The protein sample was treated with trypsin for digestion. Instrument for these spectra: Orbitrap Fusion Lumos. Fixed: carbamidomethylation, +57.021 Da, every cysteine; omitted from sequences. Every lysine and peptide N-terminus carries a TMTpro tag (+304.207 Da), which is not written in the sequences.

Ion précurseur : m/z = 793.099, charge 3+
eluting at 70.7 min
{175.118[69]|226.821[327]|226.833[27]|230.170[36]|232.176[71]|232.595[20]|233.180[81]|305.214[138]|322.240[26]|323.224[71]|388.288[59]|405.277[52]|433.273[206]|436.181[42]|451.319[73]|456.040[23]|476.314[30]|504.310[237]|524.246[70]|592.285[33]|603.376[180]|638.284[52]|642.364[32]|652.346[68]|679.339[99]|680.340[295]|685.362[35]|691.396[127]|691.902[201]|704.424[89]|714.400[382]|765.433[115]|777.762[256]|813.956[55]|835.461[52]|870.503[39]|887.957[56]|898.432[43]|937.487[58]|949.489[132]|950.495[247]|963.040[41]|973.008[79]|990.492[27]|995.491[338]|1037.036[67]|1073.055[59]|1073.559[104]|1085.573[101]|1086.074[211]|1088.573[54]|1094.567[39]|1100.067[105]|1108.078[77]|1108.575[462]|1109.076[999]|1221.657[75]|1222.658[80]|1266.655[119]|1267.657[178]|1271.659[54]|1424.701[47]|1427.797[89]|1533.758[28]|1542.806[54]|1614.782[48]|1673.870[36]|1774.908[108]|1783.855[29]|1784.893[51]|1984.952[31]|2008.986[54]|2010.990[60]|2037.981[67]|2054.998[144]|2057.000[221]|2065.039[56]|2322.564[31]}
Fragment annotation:
y(1) 175.118
intact tag 305.214
a(1) 405.277
b(1) 433.273
y(3)-NH3 436.181
a(2) 476.314
b(2) 504.310
y(4) 524.246
b(3) 603.376
y(5) 638.284
b(7)²⁺ 691.902
b(4) 704.424
y(9)²⁺ 714.400
b(9)²⁺ 813.956
b(5) 835.461
b(10)²⁺ 870.503
y(12)²⁺ 887.957
y(7) 898.432
y(13)²⁺ 937.487
b(6) 950.495
b(12)²⁺ 963.040
y(14)²⁺ 973.008
y(8) 995.491
y(9) 1427.797
y(10) 1542.806
y(11) 1673.870
y(12) 1774.908
Peptide call: QAVTMDKPFLNAYS(fo)R (fairly confident)
Calculated mass: 2376.2757 Da; Bonds covered: 13 of 14; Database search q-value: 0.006; Precursor neutral mass: 2376.275 Da